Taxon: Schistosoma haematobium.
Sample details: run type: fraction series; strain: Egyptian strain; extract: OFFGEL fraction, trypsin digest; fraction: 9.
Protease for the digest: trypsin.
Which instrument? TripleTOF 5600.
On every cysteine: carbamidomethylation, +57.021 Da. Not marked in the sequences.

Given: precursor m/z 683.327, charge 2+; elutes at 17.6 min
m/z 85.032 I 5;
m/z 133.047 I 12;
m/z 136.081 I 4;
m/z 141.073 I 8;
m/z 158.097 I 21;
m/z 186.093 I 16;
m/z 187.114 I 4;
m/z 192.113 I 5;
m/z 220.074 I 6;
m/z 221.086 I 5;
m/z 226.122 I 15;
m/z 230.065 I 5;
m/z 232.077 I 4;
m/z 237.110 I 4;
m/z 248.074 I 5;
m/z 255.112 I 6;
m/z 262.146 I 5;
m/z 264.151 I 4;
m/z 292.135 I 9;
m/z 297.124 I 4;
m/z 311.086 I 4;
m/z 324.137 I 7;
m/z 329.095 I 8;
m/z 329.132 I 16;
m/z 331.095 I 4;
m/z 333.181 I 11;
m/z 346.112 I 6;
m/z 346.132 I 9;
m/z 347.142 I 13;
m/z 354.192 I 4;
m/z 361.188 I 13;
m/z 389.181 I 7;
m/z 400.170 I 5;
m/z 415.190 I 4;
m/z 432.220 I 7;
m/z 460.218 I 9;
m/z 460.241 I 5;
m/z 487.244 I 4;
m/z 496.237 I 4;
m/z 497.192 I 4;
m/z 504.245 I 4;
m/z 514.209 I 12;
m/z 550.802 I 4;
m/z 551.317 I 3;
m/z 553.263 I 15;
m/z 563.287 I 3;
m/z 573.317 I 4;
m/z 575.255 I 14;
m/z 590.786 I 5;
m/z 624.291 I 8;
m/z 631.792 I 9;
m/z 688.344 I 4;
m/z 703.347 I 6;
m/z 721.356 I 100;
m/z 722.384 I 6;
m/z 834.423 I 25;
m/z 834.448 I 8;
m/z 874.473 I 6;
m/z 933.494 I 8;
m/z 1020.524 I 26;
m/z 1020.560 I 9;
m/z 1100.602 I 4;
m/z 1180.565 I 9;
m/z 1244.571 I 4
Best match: NACSVLPAGYADK
Conf.: 0.99
PTMs: only the fixed ones; Molecular formula: C58H92N16O20S; Explained intensity: 41%; Backbone bonds with an ion: 9 of 12; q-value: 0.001; Residues the ladder does not order: N1-A2, A11-K13
Interpreted peaks: {"721.356": "y7", "1020.524": "y10", "553.263": "y5", "514.209": "b5-H2O", "333.181": "y3", "460.218": "int CSVL", "1180.565": "y11", "933.494": "y9", "624.291": "y6", "329.095": "b3-NH3", "834.448": "y8", "389.181": "int PAGY", "703.347": "y7-H2O", "346.112": "b3", "590.786": "y11++", "496.237": "y4"}